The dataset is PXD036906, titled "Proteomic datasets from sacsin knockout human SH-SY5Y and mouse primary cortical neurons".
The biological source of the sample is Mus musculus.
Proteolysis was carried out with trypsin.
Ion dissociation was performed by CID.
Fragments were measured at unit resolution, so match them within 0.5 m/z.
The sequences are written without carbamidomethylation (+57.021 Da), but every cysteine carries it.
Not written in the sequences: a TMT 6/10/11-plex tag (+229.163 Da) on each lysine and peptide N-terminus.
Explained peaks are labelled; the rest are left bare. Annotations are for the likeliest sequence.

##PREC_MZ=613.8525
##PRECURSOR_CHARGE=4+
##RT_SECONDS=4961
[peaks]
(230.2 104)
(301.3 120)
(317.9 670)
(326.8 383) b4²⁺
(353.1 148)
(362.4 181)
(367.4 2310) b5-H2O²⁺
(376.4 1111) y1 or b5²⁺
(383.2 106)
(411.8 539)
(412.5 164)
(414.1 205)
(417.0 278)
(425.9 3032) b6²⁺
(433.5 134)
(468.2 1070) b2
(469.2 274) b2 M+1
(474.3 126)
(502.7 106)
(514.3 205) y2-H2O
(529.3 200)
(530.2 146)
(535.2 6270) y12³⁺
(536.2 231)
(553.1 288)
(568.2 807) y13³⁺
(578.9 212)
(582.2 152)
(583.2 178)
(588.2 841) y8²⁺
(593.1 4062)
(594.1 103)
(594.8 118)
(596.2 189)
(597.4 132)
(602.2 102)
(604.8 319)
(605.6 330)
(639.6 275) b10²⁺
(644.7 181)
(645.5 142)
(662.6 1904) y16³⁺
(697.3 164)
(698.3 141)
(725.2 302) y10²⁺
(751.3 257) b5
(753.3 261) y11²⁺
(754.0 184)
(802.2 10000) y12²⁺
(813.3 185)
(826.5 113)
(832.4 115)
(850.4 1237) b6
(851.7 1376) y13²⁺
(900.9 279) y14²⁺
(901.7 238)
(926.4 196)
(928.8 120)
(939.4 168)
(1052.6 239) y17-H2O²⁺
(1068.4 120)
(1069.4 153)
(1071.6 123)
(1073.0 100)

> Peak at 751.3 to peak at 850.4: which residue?
The gap equals 99.1 and corresponds to valine (V), which has a residue mass of 99.1.

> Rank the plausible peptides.
THPSVVPGCIAFSLPQRK
Certainty: very strong
Competing matches: none in contention

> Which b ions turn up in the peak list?
b2, b4, b5, b6 and b10.

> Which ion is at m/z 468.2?
For m/z 468.2, the assignment is b2: the first 2 residues (TH), charge 1+.

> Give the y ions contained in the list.
y8, y10, y11, y12, y13, y14 and y16.